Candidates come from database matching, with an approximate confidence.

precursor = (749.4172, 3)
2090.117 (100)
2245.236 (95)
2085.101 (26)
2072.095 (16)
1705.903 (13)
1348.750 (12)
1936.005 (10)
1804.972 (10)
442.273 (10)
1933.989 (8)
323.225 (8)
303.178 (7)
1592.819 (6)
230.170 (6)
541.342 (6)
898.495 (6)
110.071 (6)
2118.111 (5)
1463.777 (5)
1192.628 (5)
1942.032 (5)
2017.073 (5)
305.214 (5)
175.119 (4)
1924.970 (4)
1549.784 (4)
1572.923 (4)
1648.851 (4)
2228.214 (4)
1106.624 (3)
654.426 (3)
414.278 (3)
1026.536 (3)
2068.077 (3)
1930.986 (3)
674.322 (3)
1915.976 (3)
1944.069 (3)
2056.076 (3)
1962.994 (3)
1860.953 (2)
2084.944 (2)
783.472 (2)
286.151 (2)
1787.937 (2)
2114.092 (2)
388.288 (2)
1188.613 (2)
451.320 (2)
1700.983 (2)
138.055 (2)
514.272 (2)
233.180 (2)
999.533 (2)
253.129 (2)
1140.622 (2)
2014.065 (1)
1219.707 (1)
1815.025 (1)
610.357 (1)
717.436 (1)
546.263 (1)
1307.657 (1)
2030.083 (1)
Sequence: [TMTpro]-HVIEDEIK[TMTpro]QNEQR
Estimated probability: 99%
Modified residues: a TMTpro tag on the N-terminus and a TMTpro tag on K8
Chemical formula: C84[13C]14H162N24[15N]4O31
Bond coverage: 12 of 12
Precursor neutral mass: 2245.230 Da
Order not shown by the fragments: none
Ions assigned:
2090.117 (100) = n/a
2245.236 (95) = n/a
2085.101 (26) = n/a
2072.095 (16) = n/a
1705.903 (13) = y11
1348.750 (12) = y8
1936.005 (10) = n/a
1804.972 (10) = y12
442.273 (10) = b1
1933.989 (8) = n/a
323.225 (8) = n/a
303.178 (7) = y2
1592.819 (6) = y10
230.170 (6) = n/a
541.342 (6) = b2
898.495 (6) = b5
110.071 (6) = imm(H)
2118.111 (5) = n/a
1463.777 (5) = y9
1192.628 (5) = n/a
1942.032 (5) = n/a
2017.073 (5) = n/a
305.214 (5) = whole tag
175.119 (4) = y1
1924.970 (4) = n/a
1549.784 (4) = n/a
1572.923 (4) = b8
1648.851 (4) = n/a
2228.214 (4) = n/a
1106.624 (3) = y6
654.426 (3) = b3
414.278 (3) = a1
1026.536 (3) = n/a
2068.077 (3) = n/a
1930.986 (3) = n/a
674.322 (3) = y5
1915.976 (3) = n/a
1944.069 (3) = b11
2056.076 (3) = n/a
1962.994 (3) = n/a
1860.953 (2) = n/a
2084.944 (2) = n/a
783.472 (2) = b4
286.151 (2) = y2-NH3
1787.937 (2) = y12-NH3
2114.092 (2) = n/a
388.288 (2) = n/a
1188.613 (2) = n/a
451.320 (2) = n/a
1700.983 (2) = b9
138.055 (2) = n/a
514.272 (2) = b6^2
233.180 (2) = n/a
999.533 (2) = n/a
253.129 (2) = n/a
1140.622 (2) = b7
2014.065 (1) = n/a
1219.707 (1) = y7
1815.025 (1) = b10
610.357 (1) = y7^2
717.436 (1) = n/a
546.263 (1) = y4
1307.657 (1) = n/a
2030.083 (1) = n/a

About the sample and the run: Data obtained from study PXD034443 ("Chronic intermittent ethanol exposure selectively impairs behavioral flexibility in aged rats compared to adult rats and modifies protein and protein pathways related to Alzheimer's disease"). The sample derives from Rattus norvegicus. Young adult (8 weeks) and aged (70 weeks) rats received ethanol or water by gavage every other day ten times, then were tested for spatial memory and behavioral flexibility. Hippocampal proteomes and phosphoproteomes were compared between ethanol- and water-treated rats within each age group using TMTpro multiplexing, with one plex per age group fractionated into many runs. Sample conditions: material: hippocampus; time: young adult (8 weeks old at start); tmt mix: ethanol gavage and water gavage rats; fraction: 17. Proteins were proteolysed with trypsin. Spectrometer: Q Exactive HF.